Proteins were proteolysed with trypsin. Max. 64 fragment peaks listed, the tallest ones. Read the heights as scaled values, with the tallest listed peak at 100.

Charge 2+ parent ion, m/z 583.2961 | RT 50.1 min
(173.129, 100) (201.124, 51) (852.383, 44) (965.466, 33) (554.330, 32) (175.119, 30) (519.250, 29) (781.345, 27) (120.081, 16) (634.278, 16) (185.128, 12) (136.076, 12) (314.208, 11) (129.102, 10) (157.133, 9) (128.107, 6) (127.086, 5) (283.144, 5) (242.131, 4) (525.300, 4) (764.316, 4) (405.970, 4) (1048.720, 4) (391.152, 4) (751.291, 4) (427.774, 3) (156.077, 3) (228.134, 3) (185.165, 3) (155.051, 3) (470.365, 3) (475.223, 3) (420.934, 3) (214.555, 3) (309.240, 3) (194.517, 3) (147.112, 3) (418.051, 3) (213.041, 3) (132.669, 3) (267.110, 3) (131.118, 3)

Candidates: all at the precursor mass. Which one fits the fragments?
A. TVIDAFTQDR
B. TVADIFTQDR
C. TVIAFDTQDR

C
b and y ions with a match: 6 for A, 4 for B and 8 for C.

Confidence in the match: firm
Marked peaks:
- Imm-F, 120.081
- int(IA-CO), 157.133
- a2+, 173.129
- y1+, 175.119
- int(IA), 185.128
- b2+, 201.124
- b3+, 314.208
- y4+, 519.250
- y5+, 634.278
- y6-NH3+, 764.316
- y6+, 781.345
- y7+, 852.383
- y8+, 965.466